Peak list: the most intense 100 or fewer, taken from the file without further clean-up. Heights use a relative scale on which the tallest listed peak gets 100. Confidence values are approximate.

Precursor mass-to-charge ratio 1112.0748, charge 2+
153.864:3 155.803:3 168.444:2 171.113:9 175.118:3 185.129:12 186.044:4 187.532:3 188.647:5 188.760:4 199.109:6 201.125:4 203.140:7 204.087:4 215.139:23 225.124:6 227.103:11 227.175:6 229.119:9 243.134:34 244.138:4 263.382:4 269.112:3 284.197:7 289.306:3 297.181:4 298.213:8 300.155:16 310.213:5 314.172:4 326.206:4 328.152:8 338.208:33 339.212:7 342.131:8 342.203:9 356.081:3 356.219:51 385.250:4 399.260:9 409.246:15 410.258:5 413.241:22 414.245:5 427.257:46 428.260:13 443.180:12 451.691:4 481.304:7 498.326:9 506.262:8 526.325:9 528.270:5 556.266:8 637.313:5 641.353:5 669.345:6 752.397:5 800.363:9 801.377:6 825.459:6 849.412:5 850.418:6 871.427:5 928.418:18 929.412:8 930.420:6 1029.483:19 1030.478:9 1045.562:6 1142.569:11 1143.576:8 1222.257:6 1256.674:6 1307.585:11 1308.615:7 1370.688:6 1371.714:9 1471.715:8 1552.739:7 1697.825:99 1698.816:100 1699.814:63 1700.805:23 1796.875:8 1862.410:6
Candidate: ELLAVPETDLLTGAYMDMLK (confidence 99%)
Modified residues: none
Molecular formula: C99H163N21O32S2
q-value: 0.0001
Measured neutral mass: 2222.135 Da
Peaks accounted for: 171.113 = internal-AV, 185.129 = internal-LA, 199.109 = internal-PE-CO, 201.125 = internal-DL-CO, 215.139 = a2, 225.124 = b2-H2O, 227.103 = internal-PE, 227.175 = internal-LL, 229.119 = internal-DL, 243.134 = b2, 244.138 = b2 isotope, 284.197 = internal-LAV, 298.213 = internal-LLA, 328.152 = internal-PET, 338.208 = b3-H2O, 339.212 = b3-H2O isotope, 342.203 = internal-DLL, 356.219 = b3, 399.260 = a4, 409.246 = b4-H2O, 427.257 = b4, 428.260 = b4 isotope, 443.180 = internal-PETD, 498.326 = a5, 506.262 = y4, 526.325 = b5, 556.266 = internal-PETDL, 637.313 = y5, 669.345 = internal-PETDLL, 800.363 = y6, 849.412 = y15++, 928.418 = y8, 1029.483 = y9, 1030.478 = y9 isotope, 1142.569 = y10, 1143.576 = y10 isotope, 1370.688 = y12, 1471.715 = y13, 1697.825 = y15, 1698.816 = y15 isotope, 1699.814 = y15 2nd isotope, 1700.805 = y15 3rd isotope, 1796.875 = y16

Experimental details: Protein cleavage by trypsin. These are HCD spectra.